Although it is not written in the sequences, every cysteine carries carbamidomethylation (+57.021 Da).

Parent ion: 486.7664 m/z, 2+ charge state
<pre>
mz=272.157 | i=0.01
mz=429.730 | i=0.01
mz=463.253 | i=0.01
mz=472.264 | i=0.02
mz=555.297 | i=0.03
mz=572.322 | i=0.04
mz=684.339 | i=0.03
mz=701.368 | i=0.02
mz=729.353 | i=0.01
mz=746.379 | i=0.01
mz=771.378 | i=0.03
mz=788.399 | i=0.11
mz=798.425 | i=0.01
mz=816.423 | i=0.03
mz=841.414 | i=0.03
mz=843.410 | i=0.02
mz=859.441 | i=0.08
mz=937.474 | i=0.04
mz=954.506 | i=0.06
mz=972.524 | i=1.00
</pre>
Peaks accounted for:
272.157  b3
555.297  y5-NH3
572.322  y5
684.339  b7-NH3
701.368  b7
771.378  y7-NH3
788.399  y7
798.425  b8
841.414  y8-H2O
859.441  y8
972.524  prec
Candidate sequences:
1. LASEGSRPR (confidence 0.99)
Theoretical neutral mass: 971.5148 Da
Backbone bonds with an ion: 6 of 8
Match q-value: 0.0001
Observed mass: 971.518 Da
Residues whose order the peaks leave open: G5-R7

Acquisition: Source species: Flavobacterium johnsoniae. Cleaved with trypsin. Spectrometer: timsTOF Pro.